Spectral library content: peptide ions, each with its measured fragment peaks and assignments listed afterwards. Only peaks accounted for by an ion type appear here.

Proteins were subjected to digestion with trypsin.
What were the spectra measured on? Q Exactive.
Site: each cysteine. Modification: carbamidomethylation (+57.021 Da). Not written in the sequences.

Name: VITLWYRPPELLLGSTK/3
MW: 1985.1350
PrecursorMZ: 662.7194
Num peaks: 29
129.102 16 y1-H2O
130.086 9 y1-NH3
136.076 10 immonium Y
147.113 18 y1
159.091 18 immonium W
185.164 100 a2
187.144 36 int. IT-CO
197.129 5 int. IT-H2O
213.159 45 b2
215.138 18 int. IT
230.150 6 y2-H2O
248.160 18 y2
296.196 21 b3-H2O
314.206 18 b3
335.192 13 y3
374.202 7 y4-H2O
392.212 25 y4
401.217 6 int. TLW
505.296 15 y5
506.249 6 int. WYR
605.860 5 y11++
618.381 7 y6
687.392 26 y12++
771.420 5 y13-H2O++
780.431 71 y13++
836.974 22 y14++
887.496 66 y15++
944.031 6 y16++
1054.615 21 y10
Confidence in the match: very strong, 99%

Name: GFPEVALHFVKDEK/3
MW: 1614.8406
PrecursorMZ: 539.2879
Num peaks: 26
102.055 5 immonium E
110.072 22 immonium H
120.081 100 immonium F
129.102 40 y1-H2O
130.086 11 y1-NH3
147.113 15 y1
177.103 65 a2
199.108 17 int. PE-CO
205.098 6 b2
227.102 37 int. PE
258.146 22 y2-H2O
276.158 20 y2
326.172 7 int. PEV
391.183 7 y3
397.209 12 int. PEVA
471.259 19 y12+++
510.290 6 int. PEVAL
519.281 7 y4
593.333 7 y10++
618.349 13 y5
657.857 8 y11++
706.383 14 y12++
706.883 14 y12++ 13C
765.413 13 y6
902.470 6 y7
1086.597 6 y9
Confidence in the match: very strong, 99%

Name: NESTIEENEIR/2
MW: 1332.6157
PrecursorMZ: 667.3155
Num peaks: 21
102.055 20 immonium E
175.119 21 y1
216.098 54 a2
226.082 30 b2-H2O
227.067 10 b2-NH3
244.093 60 b2
288.202 22 y2
313.114 14 b3-H2O
314.097 3 b3-NH3
331.125 8 b3
414.159 16 b4-H2O
531.286 21 y4
660.331 38 y5
771.362 10 y6-H2O
789.373 96 y6
902.454 61 y7
985.501 3 y8-H2O
986.481 4 y8-NH3
1003.504 50 y8
1072.516 4 y9-H2O
1090.534 100 y9
Confidence in the match: very strong, 99%

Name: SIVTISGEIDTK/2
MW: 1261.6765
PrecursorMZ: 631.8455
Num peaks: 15
102.055 11 immonium E
129.103 53 y1-H2O
147.113 23 y1
173.129 91 a2
187.145 9 int. TI-CO
201.124 100 b2
215.139 10 int. TI
248.160 14 y2
300.193 10 b3
383.229 10 b4-H2O
662.342 10 y6
749.364 49 y7
862.451 26 y8
963.497 32 y9
1062.568 9 y10
Confidence in the match: very strong, 99%

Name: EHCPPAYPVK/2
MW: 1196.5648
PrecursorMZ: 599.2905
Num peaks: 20
110.072 54 immonium H
129.102 35 y1-H2O
130.086 17 y1-NH3
133.043 6 immonium C(cam)
136.076 10 immonium Y
147.113 38 y1
169.133 10 int. PV-CO
197.128 7 int. PV
249.098 65 b2-H2O
267.108 95 b2
343.233 46 y3
409.129 25 b3-H2O
427.136 47 b3
429.210 36 int. PPAY
506.299 10 y4
674.266 6 b6-H2O
674.387 16 y6
771.438 100 y7
855.349 9 b7
931.467 30 y8
Confidence in the match: very strong, 99%